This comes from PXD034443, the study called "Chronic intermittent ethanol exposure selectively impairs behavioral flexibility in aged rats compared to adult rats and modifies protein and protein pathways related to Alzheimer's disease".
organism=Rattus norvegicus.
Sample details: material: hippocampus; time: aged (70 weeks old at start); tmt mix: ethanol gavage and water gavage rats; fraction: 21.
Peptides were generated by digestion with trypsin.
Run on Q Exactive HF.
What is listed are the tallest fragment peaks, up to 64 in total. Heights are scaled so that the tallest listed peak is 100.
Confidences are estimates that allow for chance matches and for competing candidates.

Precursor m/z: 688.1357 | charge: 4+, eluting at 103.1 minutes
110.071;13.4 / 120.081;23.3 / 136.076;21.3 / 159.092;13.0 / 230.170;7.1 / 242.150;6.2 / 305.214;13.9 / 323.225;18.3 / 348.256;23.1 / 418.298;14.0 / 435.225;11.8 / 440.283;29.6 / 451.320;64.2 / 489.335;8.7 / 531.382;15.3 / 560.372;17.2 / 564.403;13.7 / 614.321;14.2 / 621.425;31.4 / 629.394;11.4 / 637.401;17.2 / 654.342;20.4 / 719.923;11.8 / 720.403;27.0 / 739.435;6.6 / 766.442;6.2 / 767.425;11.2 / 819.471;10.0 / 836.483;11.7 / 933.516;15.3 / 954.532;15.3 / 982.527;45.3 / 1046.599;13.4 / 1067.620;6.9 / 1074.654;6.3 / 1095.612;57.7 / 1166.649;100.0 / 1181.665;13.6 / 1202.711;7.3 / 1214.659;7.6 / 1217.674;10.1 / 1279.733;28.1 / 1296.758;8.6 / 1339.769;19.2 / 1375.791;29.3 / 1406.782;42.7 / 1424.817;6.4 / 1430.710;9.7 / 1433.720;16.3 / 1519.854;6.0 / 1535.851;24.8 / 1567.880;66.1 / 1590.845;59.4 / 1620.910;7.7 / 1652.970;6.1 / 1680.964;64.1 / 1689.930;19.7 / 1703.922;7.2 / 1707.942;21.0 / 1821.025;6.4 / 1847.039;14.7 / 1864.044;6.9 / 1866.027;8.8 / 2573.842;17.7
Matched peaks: no ion series assigned
Peptide candidates: no reliable match